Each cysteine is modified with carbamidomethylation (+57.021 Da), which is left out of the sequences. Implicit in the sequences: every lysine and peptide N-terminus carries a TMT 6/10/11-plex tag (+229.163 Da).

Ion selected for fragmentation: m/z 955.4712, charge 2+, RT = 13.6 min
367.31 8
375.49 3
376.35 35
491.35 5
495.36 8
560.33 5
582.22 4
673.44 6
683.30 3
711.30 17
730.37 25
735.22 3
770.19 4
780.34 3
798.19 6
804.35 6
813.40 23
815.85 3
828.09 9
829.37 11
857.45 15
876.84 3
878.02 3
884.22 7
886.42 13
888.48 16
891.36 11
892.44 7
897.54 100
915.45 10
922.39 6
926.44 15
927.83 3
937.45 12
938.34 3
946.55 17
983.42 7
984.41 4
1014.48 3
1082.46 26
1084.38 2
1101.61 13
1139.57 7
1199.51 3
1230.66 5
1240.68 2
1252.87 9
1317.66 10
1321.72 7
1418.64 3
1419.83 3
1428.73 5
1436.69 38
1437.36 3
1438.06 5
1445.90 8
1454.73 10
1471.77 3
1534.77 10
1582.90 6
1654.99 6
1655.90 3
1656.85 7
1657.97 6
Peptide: HQSESQGVGLS[Phospho]DK (prob. 99%)
PTMs: phosphorylation on S11
Chemical formula: C71[13C]8H131N20[15N]2O30P
Calculated mass: 1908.9348 Da
Explained intensity: 51%
Bonds covered: 11 of 12
Protein's organism: Homo sapiens
Precursor neutral mass: 1908.928 Da
What each peak is:
367.31 8 b1
375.49 3 unknown
376.35 35 y1
491.35 5 y2
495.36 8 b2
560.33 5 y3-H3PO4
582.22 4 b3
673.44 6 y4-H3PO4
683.30 3 a4
711.30 17 b4
730.37 25 y5-H3PO4
735.22 3 unknown
770.19 4 unknown
780.34 3 b5-H2O
798.19 6 unknown
804.35 6 unknown
813.40 23 unknown
815.85 3 unknown
828.09 9 unknown
829.37 11 y6-H3PO4
857.45 15 unknown
876.84 3 unknown
878.02 3 unknown
884.22 7 unknown
886.42 13 y7-H3PO4
888.48 16 unknown
891.36 11 unknown
892.44 7 unknown
897.54 100 unknown
915.45 10 unknown
922.39 6 unknown
926.44 15 b6
927.83 3 unknown
937.45 12 unknown
938.34 3 unknown
946.55 17 precursor-H2O 2+
983.42 7 b7
984.41 4 b7 iso1
1014.48 3 y8-H3PO4
1082.46 26 b8
1084.38 2 unknown
1101.61 13 y9-H3PO4
1139.57 7 b9
1199.51 3 y9
1230.66 5 y10-H3PO4
1240.68 2 unknown
1252.87 9 b10
1317.66 10 y11-H3PO4
1321.72 7 b11-H3PO4
1418.64 3 unknown
1419.83 3 b11
1428.73 5 unknown
1436.69 38 b12-H3PO4
1437.36 3 unknown
1438.06 5 unknown
1445.90 8 y12-H3PO4
1454.73 10 unknown
1471.77 3 unknown
1534.77 10 b12
1582.90 6 unknown
1654.99 6 unknown
1655.90 3 unknown
1656.85 7 unknown
1657.97 6 unknown

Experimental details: Derived from Homo sapiens. The sample: strain: HEK293T; material: cells; extract: phosphopeptide enrichment (Fe-NTA); fraction: 6. Digest: trypsin. MS instrument: Orbitrap Fusion Lumos | fragmentation: CID. MS2 resolution: low (0.5 m/z tolerance).